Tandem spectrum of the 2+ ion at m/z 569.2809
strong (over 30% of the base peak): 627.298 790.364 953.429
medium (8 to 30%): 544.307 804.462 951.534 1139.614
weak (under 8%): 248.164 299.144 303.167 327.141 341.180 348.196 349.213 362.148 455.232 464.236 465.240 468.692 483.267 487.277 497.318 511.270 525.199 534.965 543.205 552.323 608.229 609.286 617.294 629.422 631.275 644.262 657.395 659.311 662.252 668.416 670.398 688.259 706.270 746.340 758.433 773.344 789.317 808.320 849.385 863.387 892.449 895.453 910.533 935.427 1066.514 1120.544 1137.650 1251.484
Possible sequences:
1) ALYYYDTTK [very high]
PTMs: none | Elemental formula: C54H76N10O17 | Monoisotopic mass: 1136.5390 Da | Precursor error: +7.3 ppm | Intensity explained: 65% | Bonds covered: 7 of 8 | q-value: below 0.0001
Fragment annotation:
y7 953.429
y6 790.364
y5 627.298
y5-H2O 609.286
y3 349.213
y4 464.236
y6-NH3 773.344
y8 1066.514
y7-H2O 935.427
b3 348.196
y2 248.164

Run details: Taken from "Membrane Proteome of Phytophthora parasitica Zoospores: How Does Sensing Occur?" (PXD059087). The sample comes from Phytophthora nicotianae. Experimental condition: material: zoospore flagella membrane fraction; time: zoospore stage; medium: V8 liquid medium, then 2% water agar for 7 days, zoospores released in water; extract: membrane-enriched (Mem-PER), SDS-PAGE gel band in-gel tryptic digest. Proteolysis was carried out with trypsin. MS used: timsTOF Pro.